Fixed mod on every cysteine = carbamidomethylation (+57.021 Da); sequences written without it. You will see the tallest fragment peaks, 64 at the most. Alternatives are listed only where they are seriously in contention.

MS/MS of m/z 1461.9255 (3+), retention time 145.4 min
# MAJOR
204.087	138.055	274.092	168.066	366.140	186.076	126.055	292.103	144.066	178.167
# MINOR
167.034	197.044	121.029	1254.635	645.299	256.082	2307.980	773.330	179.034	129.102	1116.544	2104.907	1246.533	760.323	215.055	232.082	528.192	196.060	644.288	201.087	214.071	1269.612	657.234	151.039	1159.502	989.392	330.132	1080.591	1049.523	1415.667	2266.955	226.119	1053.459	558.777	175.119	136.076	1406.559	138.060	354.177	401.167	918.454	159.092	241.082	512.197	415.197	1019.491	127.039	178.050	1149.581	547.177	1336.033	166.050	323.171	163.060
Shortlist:
  LDWLGNCSGLNDDSYGYR carrying about 2279 Da of N-glycan of unsettled composition, probability 90%
Neutral mass: 4382.755 Da
Fragment ions:
204.087: HexNAc oxonium
138.055: HexNAc fragment oxonium
274.092: NeuAc-H2O oxonium
168.066: HexNAc-2H2O oxonium
366.140: HexHexNAc oxonium
186.076: HexNAc-H2O oxonium
292.103: NeuAc oxonium
144.066: HexNAc fragment oxonium
645.299: y5
2307.980: Y1
2104.907: Y0
1246.533: y11
760.323: y6
528.192: Hex2HexNAc oxonium
657.234: HexHexNAcNeuAc oxonium
1159.502: y10
989.392: y8
175.119: y1
136.076: Y immonium
1406.559: y12
159.092: W immonium
415.197: b3

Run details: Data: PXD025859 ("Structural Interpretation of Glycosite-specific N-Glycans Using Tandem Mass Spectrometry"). The sample: organism: Mus musculus; material: brain; treatment: untreated; extract: C18 desalting, MAX then HILIC glycopeptide enrichment. enzyme=trypsin. Acquisition: HCD on Orbitrap Fusion Lumos.